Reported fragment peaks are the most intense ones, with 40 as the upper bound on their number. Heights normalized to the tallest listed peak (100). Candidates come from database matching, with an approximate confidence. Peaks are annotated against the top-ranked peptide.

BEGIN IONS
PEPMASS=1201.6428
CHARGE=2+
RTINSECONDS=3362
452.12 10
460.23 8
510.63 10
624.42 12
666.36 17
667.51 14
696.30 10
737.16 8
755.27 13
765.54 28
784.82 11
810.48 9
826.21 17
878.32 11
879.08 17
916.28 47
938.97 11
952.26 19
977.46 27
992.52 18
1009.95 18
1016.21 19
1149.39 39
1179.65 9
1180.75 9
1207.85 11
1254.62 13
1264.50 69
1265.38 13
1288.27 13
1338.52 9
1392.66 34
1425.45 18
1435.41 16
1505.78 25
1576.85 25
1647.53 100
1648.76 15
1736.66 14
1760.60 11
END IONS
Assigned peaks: 666.36 is y5 | 878.32 is y7 +LV | 977.46 is y8 +V | 1149.39 is y10 +GD | 1264.50 is y11 +D | 1392.66 is y12 +K | 1505.78 is y13 +L | 1576.85 is y14 +A | 1647.53 is y15 +A | 916.28 is y17(2+) +AI | 952.26 is y18(2+) +A | 755.27 is b8 | 826.21 is b9 +A | 1425.45 is b15 | 1736.66 is b18 +VLV | 737.16 is b8-H2O | 992.52 is b11-H2O | 1265.38 is y11+i
Leading candidate: GEALEAAIAALKDGDVLVFENTR
Probability correct: 0.99
PTMs: none | Molecular formula: C105H172N28O36 | Calculated mass: 2401.2489 Da | Matched intensity: 64% | Bond coverage: 11 of 22 | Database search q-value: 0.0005 | Protein: Phosphoglycerate kinase (pgk, A0A2T5IN96) | Species: Trichococcus patagoniensis | Measured neutral mass: 2401.271 Da | Residues the ladder does not order: G1-E5, A7-I8, G14-D15, L17-V18, F19-R23

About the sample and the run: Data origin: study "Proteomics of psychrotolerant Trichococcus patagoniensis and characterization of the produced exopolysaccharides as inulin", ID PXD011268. The analysed material came from Trichococcus patagoniensis. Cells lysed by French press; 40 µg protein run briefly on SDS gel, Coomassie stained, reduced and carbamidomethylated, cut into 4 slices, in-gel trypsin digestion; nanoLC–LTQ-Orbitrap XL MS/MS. Sample conditions: strain: DSM 18806T; material: cells; treatment: growth at 0 °C; extract: French press lysate, in-gel tryptic digest; fraction: gel slice c. The protease used was trypsin. The fragmentation method was CID. MS2 resolution: low (0.5 m/z tolerance).